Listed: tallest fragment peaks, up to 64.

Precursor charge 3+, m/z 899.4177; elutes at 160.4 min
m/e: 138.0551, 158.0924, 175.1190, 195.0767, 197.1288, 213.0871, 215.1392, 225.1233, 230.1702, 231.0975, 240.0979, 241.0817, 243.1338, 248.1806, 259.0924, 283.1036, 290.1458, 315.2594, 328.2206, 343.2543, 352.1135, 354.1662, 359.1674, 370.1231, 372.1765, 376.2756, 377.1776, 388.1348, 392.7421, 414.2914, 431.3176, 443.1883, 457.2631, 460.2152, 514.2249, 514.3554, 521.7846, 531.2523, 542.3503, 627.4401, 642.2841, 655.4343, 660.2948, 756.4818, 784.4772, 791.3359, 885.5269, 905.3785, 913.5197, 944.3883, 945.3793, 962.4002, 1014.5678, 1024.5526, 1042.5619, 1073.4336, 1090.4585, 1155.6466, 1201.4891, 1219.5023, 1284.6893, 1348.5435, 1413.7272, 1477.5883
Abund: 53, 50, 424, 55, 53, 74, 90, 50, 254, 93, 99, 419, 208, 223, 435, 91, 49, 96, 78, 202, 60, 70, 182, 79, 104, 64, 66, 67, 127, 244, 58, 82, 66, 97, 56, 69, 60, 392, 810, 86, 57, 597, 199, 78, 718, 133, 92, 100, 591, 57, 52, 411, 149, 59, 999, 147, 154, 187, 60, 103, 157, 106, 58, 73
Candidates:
#1 [TMT6plex]-IAQLEEELEEEQGNM[Oxidation]EAMSDR	uncertain
#2 [TMT6plex]-IAQLEEELEEEQGNMEAM[Oxidation]SDR	outside chance
Localization is not certain.
Source protein: Myosin-11 (MYH11, P35749); Organism: Homo sapiens
Assigned peaks for the first candidate:
175.1190: y1 +R
290.1458: y2 +D
377.1776: y3 +S
343.2543: b1 +[TMT6plex]-I
414.2914: b2 +A
542.3503: b3 +Q
655.4343: b4 +L
784.4772: b5 +E
913.5197: b6 +E
1042.5619: b7 +E
1155.6466: b8 +L
1284.6893: b9 +E
1413.7272: b10 +E
158.0924: y1-NH3
359.1674: y3-H2O
791.3359: y7-CH4SO
905.3785: y8-CH4SO
962.4002: y9-CH4SO
1090.4585: y10-CH4SO
1219.5023: y11-CH4SO
1348.5435: y12-CH4SO
1477.5883: y13-CH4SO
1024.5526: b7-H2O
315.2594: a1
514.3554: a3
627.4401: a4
756.4818: a5
885.5269: a6
1014.5678: a7
215.1392: int. LE-CO
225.1233: int. LE-H2O
231.0975: int. EE-CO
241.0817: int. EE-H2O
243.1338: int. LE
259.0924: int. EE
354.1662: int. LEE-H2O
370.1231: int. EEE-H2O
372.1765: int. LEE
388.1348: int. EEE
230.1702: tag ion

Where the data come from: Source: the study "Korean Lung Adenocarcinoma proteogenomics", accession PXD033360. Sample species: Homo sapiens. Recorded for this sample: material: lung tissue; clinical group: never-smoker lung adenocarcinoma without EGFR or ALK alteration; extract: tryptic peptides, high-pH reversed-phase fraction, global proteome; fraction: 1. enzyme=trypsin. The mass spectrometer used was Q Exactive, with HCD as the fragmentation method.